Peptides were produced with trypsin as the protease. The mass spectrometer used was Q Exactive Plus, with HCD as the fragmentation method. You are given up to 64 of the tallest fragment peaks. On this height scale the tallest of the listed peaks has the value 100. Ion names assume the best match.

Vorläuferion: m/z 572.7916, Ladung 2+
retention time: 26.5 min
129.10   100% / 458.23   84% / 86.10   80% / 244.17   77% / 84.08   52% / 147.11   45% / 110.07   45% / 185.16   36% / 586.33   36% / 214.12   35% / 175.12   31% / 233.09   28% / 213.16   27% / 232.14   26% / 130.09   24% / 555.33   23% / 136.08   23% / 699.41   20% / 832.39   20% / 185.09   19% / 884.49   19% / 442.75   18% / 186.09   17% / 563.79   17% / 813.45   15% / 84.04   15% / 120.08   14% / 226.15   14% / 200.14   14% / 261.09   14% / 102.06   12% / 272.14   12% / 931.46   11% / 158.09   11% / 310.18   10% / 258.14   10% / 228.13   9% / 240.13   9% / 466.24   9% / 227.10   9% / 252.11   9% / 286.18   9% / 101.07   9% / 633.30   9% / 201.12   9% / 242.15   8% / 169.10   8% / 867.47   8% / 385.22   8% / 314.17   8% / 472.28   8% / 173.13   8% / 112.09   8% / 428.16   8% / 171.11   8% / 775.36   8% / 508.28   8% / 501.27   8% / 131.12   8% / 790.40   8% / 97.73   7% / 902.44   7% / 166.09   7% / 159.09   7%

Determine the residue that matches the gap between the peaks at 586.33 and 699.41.
Between the peaks lies a gap of 113.08, matching leucine or isoleucine (L/I), for which the residue mass is 113.08.

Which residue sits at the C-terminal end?
The residue is arginine (R).

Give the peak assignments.
y1 175.12 | y2 232.14 | y4 458.23 | y5 586.33 | y6 699.41 | y7 813.45 | y8 884.49 | y8²⁺ 442.75 | y9²⁺ 508.28 | b2 261.09 | y1-NH3 158.09 | y8-NH3 867.47 | b4-H2O 428.16 | a1 102.06 | a2 233.09 | precursor-H2O²⁺ 563.79 | Imm-E-H2O 84.04 | Imm-K-NH3 84.08 | Imm-L/I 86.10 | Imm-R-NH3 112.09

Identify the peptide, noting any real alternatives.
1) EMANLKPEGR	high, 99%

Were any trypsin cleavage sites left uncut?
It has none.

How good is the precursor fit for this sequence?
Theoretical m/z 572.7926; mass error -1.7 ppm.